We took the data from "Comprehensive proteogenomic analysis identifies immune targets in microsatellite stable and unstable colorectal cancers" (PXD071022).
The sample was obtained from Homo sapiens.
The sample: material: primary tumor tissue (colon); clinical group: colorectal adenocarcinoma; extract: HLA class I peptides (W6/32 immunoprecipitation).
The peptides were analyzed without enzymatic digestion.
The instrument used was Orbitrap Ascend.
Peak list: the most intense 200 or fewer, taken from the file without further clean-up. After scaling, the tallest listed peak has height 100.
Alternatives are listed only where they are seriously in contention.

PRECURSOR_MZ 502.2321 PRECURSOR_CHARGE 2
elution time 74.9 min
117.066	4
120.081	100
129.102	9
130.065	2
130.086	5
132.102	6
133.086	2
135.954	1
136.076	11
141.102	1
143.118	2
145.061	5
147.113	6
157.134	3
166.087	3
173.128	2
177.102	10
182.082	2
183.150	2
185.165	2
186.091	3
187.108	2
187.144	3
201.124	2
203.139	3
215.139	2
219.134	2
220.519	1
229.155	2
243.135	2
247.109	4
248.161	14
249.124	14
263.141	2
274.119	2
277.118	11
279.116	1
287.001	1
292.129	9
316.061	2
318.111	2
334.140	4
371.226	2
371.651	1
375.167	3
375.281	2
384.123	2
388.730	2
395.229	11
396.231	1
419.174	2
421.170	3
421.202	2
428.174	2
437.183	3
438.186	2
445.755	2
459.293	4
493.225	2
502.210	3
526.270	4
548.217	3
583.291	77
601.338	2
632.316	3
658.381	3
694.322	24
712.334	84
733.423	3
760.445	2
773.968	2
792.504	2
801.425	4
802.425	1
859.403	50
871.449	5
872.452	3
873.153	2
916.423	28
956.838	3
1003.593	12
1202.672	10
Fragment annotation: a2 117.07, Imm-F 120.08, y1-H2O 129.10, y1-NH3 130.09, b2 145.06, y1 147.11, y2 248.16, FT internal 249.12, b3-H2O 274.12, FE internal 277.12, MF internal 279.12, b3 292.13, EGM internal 318.11, GFE internal 334.14, y3 395.23, y3 M+1 396.23, b4 421.17, y7-H2O++ 421.20, GMFT internal 437.18, prec-H2O++ 493.23, y4 526.27, y5 583.29, y6-H2O 694.32, y6 712.33, y7 859.40, y8 916.42
Candidate: SGFEGMFTK, probability 0.99
PTMs: none; Elemental formula: C45H66N10O14S; Error: +1.6 ppm; Explained intensity: 74%; Cleavages seen: 8 of 8; From protein: E3 SUMO-protein ligase RanBP2 (RANBP2, P49792); Residues the ladder does not order: none